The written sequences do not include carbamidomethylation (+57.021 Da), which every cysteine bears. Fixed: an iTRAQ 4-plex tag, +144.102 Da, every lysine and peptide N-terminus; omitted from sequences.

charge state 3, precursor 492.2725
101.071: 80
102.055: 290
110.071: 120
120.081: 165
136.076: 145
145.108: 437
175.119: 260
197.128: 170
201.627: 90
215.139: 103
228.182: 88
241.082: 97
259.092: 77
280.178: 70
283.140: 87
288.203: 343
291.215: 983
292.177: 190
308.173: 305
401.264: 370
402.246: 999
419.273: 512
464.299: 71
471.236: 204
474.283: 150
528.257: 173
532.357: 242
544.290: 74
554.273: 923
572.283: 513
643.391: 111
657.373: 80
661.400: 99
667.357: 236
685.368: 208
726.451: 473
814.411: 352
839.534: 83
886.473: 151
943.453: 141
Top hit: YYTLEEIQK [high, 99%]
Modifications: only the fixed ones; Chemical formula: C63[13C]6H107N13[15N]2O20; Mass error: -0.1 ppm; Backbone bonds with an ion: 8 of 8; Source protein: Cytochrome b5 (Cyb5a, P56395); Position in protein: 11-19; Species: Mus musculus; Observed mass: 1473.796 Da; Residues whose order the peaks leave open: none
Assigned peaks:
101.071  Imm-Q
102.055  Imm-E
136.076  Imm-Y
145.108  cleaved tag
197.128  internal TL-H2O
201.627  y2-NH3++
215.139  internal TL
241.082  internal EE-H2O
259.092  internal EE
280.178  a1
291.215  y1
308.173  b1
401.264  y2-H2O
402.246  y2-NH3
419.273  y2
471.236  b2
532.357  y3
544.290  a3
554.273  b3-H2O
572.283  b3
643.391  y4-H2O
657.373  a4
661.400  y4
667.357  b4-H2O
685.368  b4
814.411  b5
943.453  b6

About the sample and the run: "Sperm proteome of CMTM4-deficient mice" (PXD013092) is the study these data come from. Organism(s): Mus musculus. Sample conditions: material: sperm; itraq mix: Cmtm4 knockout and wild type. Protease used: trypsin. Acquisition instrument: Q Exactive.